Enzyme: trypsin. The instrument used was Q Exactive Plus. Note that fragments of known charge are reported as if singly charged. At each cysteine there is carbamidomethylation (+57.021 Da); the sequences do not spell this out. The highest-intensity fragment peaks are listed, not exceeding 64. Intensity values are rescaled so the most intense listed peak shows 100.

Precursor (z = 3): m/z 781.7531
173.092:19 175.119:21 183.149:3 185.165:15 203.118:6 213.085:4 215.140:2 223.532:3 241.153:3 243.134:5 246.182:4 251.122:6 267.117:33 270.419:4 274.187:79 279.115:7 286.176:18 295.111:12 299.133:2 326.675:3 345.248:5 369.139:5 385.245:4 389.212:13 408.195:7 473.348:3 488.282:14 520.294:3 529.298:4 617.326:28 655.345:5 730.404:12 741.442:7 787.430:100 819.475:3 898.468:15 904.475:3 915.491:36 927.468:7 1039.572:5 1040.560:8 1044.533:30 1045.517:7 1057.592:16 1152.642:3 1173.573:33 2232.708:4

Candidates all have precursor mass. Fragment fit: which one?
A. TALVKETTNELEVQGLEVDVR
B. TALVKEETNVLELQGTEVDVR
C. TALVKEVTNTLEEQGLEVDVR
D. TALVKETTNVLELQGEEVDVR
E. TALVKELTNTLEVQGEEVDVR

Choice C, TALVKEVTNTLEEQGLEVDVR.

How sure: 99%
Annotation: 173.092 -> b2, 175.119 -> y1, 215.140 -> int TL, 243.134 -> int LE, 274.187 -> y2, 286.176 -> b3, 385.245 -> b4, 389.212 -> y3, 488.282 -> y4, 520.294 -> b10-H2O++, 529.298 -> b10++, 617.326 -> y5, 730.404 -> y6, 787.430 -> y7, 898.468 -> y8-NH3, 915.491 -> y8, 1039.572 -> b10-H2O, 1040.560 -> b10-NH3, 1044.533 -> y9, 1057.592 -> b10, 1173.573 -> y10